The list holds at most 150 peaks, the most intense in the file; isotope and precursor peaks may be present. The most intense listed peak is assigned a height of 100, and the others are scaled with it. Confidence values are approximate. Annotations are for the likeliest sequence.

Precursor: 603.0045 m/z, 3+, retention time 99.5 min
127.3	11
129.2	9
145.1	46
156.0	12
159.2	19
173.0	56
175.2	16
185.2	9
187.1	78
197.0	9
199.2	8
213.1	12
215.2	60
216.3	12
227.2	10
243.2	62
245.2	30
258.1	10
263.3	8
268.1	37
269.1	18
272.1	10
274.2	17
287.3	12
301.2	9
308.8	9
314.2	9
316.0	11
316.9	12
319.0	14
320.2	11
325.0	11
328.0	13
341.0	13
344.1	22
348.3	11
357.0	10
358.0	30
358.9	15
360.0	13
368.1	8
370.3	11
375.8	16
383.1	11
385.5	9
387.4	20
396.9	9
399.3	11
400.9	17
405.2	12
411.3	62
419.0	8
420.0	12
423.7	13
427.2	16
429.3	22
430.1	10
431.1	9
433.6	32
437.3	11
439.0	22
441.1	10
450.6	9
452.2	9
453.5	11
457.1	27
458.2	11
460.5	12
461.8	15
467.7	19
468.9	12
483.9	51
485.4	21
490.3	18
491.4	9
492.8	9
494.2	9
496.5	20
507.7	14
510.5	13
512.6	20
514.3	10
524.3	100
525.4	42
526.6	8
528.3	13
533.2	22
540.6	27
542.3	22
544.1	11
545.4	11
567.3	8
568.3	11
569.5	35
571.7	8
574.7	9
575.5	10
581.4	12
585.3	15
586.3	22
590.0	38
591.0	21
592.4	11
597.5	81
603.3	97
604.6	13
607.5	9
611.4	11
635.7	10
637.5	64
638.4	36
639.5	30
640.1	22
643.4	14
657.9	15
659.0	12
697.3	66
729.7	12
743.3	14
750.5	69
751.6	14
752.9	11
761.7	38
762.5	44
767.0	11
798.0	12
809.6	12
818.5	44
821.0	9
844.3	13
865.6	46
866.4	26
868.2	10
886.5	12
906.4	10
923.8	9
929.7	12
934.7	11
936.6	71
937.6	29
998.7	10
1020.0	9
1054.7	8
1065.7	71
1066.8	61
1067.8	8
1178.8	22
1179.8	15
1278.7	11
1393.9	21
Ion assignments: 145.1 a2, 173.0 b2, 175.2 y1, 274.2 y2, 411.3 y3, 433.6 y7^2, 468.9 y8^2, 524.3 y4, 525.4 y4 M+1, 590.0 y10^2, 637.5 y5, 697.3 y12^2, 750.5 y6, 751.6 y6 M+1, 761.7 y13^2, 865.6 y7, 866.4 y7 M+1, 936.6 y8, 937.6 y8 M+1, 1065.7 y9, 1066.8 y9 M+1, 1178.8 y10, 1179.8 y10 M+1
Assignment: ATLEDVIEADILLHVR
Est. probability: 99%
Runners-up: none
Modifications: none
Mass error: +1.6 ppm
Bond coverage: 13 of 15
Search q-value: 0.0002
Species: Methylorubrum extorquens
Neutral mass: 1805.992 Da

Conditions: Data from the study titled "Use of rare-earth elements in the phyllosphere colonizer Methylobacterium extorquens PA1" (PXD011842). The sample was sourced from Methylorubrum extorquens PA1. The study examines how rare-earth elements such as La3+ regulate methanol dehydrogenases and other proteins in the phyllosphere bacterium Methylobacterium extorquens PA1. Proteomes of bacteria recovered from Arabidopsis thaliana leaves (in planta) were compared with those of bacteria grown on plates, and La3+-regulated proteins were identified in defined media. Recorded for this sample: strain: PA1; material: bacterial cells. The enzyme used for digestion was trypsin. The instrument was Orbitrap Fusion, and the fragmentation method was HCD. Fragment m/z values are accurate only to about 0.5.